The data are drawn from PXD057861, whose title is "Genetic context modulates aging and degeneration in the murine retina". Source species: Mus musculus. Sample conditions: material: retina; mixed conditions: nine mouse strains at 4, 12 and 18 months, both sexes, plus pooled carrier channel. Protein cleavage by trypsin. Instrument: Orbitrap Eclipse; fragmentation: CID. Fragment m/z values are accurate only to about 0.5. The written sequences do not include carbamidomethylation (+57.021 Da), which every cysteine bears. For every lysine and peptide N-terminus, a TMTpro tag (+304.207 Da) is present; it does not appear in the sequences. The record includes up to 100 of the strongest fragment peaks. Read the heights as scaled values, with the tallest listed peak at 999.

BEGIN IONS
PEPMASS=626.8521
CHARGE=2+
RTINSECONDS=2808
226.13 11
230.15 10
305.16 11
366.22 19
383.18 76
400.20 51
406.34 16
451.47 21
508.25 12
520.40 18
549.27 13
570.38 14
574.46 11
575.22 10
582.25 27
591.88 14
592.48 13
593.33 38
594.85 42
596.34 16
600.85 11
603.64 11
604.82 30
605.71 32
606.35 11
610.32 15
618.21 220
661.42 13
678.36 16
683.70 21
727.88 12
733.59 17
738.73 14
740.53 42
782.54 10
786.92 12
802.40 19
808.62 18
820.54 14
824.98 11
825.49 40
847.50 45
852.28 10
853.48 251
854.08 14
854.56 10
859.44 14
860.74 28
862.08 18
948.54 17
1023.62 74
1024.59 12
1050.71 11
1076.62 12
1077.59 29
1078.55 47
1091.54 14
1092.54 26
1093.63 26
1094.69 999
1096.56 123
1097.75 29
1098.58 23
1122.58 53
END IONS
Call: TNYGIPQR
Posterior probability: 99%
Alternatives: none close
Mods: only the fixed ones
Chemical formula: C49[13C]7H90N14[15N]2O16
Cleavages seen: 4 of 7
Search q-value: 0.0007
Species: Mus musculus
Precursor neutral mass: 1251.690 Da
Termini: one end was not made by the enzyme
Residues whose order the peaks leave open: N2-G4, P6-Q7
Fragment annotation: {"y3": 400.20, "y7": 847.50, "b4": 740.53, "b5": 853.48, "b7": 1078.55, "y3-NH3": 383.18, "a5": 825.49, "prec-H2O^2": 618.21}